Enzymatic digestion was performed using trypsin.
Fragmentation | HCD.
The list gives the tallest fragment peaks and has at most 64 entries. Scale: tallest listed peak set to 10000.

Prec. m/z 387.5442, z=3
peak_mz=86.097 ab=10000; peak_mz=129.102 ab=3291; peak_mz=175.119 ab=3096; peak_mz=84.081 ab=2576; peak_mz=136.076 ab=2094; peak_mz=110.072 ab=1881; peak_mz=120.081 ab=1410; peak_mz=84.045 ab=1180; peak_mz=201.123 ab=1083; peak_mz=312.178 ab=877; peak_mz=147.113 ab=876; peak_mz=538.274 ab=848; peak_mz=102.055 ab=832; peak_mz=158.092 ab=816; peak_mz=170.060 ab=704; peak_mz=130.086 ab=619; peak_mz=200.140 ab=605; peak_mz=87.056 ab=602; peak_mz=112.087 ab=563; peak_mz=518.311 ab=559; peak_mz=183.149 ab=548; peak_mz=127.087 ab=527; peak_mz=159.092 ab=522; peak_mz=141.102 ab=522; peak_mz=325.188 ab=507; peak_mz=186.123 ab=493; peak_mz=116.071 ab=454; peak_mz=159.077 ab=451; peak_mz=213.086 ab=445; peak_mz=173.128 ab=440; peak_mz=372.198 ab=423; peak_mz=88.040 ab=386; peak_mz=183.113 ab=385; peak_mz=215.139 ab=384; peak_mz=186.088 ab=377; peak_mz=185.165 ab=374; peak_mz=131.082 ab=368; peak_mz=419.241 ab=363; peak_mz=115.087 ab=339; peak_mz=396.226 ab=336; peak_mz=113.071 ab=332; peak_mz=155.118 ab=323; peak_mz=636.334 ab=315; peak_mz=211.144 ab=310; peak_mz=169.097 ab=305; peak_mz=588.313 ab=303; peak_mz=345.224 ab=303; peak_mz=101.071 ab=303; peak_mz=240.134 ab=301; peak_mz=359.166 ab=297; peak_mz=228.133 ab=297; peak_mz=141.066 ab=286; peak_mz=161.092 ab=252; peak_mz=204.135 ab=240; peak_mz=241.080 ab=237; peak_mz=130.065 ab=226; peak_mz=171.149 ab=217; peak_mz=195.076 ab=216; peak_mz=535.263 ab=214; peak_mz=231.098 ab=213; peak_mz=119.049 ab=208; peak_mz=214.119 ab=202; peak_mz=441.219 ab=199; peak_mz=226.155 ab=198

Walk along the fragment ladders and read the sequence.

The precursor is at m/z 387.5442, its charge is 3+, and its neutral mass is 1159.611 Da.

From the C-terminus, the y series, with water plus one proton (19.018) as its origin:
y1 175.119: +156.101 = R
y2 312.178: +137.059 = H
y3 441.219: +129.041 = E
y4 538.274: +97.055 = P
From the final y ion to the whole peptide (MH+): 622.34 = residues left unassigned

Beginning at a proton (1.007), read the b ions from the N-terminus:
b2 211.144: +210.137 = a gap, perhaps L/I + P
b3 325.188: +114.044 = N
b4 396.226: +71.038 = A

Across the two ladders, b 396.226 to the complement of y 538.274: 227.13 = a gap, perhaps A + R, or L/I + N, or Q + V

Sequence with mass gaps: [210.137]NA[227.13]PEHR.

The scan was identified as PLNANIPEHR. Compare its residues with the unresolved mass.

210.137 Da is PL, whose residues add up to 210.137.
227.13 Da is NI, whose residues add up to 227.127.
Whole peptide: calculated 1159.610 Da, measured 1159.611.

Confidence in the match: 99%
Ions assigned: immonium E-H2O 84.045 | immonium L/I 86.097 | immonium N 87.056 | immonium E 102.055 | immonium H 110.072 | immonium R-NH3 112.087 | y1-NH3 158.092 | y1 175.119 | a2 183.149 | b2 211.144 | y2 312.178 | b3 325.188 | b4 396.226 | y3 441.219 | y4 538.274